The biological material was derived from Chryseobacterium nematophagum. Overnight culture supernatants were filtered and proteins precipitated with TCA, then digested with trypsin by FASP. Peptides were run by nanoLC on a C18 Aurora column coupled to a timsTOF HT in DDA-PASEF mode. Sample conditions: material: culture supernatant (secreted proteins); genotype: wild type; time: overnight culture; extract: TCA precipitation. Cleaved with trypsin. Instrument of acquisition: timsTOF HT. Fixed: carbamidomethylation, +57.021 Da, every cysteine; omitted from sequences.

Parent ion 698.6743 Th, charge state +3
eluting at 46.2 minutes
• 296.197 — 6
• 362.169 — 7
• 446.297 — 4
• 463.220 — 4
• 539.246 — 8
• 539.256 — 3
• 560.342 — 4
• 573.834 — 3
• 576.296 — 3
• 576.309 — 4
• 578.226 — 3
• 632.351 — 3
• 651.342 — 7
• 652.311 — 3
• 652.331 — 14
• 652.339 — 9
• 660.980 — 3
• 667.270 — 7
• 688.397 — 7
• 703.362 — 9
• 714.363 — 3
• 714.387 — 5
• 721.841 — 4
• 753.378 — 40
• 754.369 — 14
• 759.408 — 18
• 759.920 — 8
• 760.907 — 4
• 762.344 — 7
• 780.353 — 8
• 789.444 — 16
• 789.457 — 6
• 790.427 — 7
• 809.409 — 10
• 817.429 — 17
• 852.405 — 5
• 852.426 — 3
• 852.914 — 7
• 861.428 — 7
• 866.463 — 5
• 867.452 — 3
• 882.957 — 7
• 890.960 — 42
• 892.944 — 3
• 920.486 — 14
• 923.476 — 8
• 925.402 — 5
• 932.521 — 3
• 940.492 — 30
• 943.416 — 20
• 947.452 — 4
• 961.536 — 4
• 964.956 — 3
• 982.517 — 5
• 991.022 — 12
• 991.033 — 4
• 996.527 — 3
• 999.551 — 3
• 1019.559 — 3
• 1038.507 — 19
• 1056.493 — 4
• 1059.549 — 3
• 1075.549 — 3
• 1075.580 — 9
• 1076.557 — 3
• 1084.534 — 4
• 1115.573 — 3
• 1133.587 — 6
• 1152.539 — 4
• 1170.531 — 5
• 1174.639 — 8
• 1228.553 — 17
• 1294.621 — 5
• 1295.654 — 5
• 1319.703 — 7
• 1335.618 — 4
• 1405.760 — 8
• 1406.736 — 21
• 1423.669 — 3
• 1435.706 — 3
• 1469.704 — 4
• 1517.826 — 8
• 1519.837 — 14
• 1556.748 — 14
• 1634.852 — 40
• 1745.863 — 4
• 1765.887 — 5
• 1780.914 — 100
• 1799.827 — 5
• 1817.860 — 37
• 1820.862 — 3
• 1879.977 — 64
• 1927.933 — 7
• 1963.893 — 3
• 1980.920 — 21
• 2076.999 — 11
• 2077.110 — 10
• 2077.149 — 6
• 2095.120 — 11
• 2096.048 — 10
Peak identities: y4 (539.246), y5 +I (652.331), y6 +T (753.378), y7 +I (866.463), y8 +G (923.476), y9 +D (1038.507), y10(2+) +I (576.296), y12(2+) +LY (714.363), b10 (1170.531), y10-H2O (1133.587), y14-H2O(2+) (809.409), b5-NH3 (578.226), b7-NH3 (762.344), b8-NH3 (925.402), b10-H2O (1152.539), b13-H2O (1423.669), b17-H2O(2+) (964.956)
Peptide call: QDVDHALYIDGITINDYK as its M+1 isotope (strong)
Mods: none | Monoisotopic mass: 2092.0113 Da
Further peaks fit a co-eluting peptide: LTVFDISGKNVMTQNVTVK/3 at m/z 698.71, with y4 (446.297), y5 (560.342), y6 (688.397), y7 (789.444), y8 (920.486), b9 (961.536), y9 (1019.559), b10 (1075.580), b11 (1174.639), b13 (1406.736), y16 (1780.914), y17 (1879.977)